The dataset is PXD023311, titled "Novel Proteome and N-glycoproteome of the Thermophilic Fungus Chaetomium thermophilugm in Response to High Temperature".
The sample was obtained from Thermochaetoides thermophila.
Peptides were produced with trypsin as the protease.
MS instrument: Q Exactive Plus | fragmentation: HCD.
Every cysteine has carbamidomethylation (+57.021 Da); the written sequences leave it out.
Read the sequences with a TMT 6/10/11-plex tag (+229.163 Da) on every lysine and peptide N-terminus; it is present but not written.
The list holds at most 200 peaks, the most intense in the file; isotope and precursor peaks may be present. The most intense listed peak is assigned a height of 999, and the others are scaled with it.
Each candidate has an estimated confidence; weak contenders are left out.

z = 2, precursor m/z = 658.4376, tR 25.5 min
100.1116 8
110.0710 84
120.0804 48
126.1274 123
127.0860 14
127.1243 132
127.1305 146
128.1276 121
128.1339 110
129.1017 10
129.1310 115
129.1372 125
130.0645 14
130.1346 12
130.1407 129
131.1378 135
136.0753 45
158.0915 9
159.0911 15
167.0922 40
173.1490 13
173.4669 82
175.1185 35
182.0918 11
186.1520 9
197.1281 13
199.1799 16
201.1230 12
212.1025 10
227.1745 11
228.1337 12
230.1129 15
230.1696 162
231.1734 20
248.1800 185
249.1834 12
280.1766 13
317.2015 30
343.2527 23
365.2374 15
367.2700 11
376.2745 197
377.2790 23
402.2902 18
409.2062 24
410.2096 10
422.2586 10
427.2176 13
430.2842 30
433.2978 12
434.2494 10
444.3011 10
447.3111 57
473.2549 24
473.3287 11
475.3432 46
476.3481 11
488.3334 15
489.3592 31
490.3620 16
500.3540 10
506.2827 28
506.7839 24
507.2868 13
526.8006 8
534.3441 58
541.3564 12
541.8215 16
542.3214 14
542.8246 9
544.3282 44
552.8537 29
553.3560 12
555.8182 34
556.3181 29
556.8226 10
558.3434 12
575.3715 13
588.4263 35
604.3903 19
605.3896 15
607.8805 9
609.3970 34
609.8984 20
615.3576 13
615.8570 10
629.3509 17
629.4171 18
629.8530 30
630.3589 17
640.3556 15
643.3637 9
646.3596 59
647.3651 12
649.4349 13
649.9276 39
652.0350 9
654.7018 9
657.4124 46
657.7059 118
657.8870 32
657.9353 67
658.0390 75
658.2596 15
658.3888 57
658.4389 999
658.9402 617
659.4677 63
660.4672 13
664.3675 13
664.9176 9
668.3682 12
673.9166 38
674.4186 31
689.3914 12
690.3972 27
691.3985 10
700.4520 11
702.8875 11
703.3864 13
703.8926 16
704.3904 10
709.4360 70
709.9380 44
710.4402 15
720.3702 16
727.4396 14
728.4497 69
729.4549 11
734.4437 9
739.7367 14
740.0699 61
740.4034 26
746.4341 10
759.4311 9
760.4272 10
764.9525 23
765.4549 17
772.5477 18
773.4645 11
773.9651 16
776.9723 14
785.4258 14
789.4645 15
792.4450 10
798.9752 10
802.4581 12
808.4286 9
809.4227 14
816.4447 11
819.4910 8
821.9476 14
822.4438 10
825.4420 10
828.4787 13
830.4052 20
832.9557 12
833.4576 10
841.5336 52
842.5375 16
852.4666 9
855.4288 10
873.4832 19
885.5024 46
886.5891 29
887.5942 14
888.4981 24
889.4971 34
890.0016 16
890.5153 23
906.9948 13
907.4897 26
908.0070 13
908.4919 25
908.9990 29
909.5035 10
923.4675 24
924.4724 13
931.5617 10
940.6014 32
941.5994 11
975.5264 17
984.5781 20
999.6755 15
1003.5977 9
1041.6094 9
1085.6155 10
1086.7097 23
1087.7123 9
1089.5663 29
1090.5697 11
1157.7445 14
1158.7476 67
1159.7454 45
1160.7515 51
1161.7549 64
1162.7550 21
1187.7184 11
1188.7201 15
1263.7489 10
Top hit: SINLAIVK
ID confidence: 99%
Formula: C55[13C]8H112N12[15N]2O15
Calculated mass: 1314.8641 Da
Backbone bonds with an ion: 6 of 7
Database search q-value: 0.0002
Source protein: Putative oxysterol binding protein (CTHT_0051110, G0SDA8)
Taxon: Chaetomium thermophilum
Order taken from the database: L4-A5
Assignments: 126.13 -> reporter ion, 127.12 -> reporter ion, 127.13 -> reporter ion, 128.13 -> reporter ion, 128.13 -> reporter ion, 129.13 -> reporter ion, 129.14 -> reporter ion, 130.13 -> reporter ion, 130.14 -> reporter ion, 131.14 -> reporter ion, 230.17 -> whole tag, 231.17 -> whole tag iso1, 317.20 -> b1, 376.27 -> y1, 377.28 -> y1 iso1, 402.29 -> a2, 430.28 -> b2, 475.34 -> y2, 476.35 -> y2 iso1, 544.33 -> b3, 588.43 -> y3, 649.43 -> p-H2O²⁺, 649.93 -> p-NH3²⁺, 658.44 -> p²⁺, 658.94 -> p²⁺ iso1, 700.45 -> a5, 728.45 -> b5, 729.45 -> b5 iso1, 772.55 -> y5, 841.53 -> b6, 842.54 -> b6 iso1, 886.59 -> y6, 887.59 -> y6 iso1, 940.60 -> b7, 941.60 -> b7 iso1, 999.68 -> y7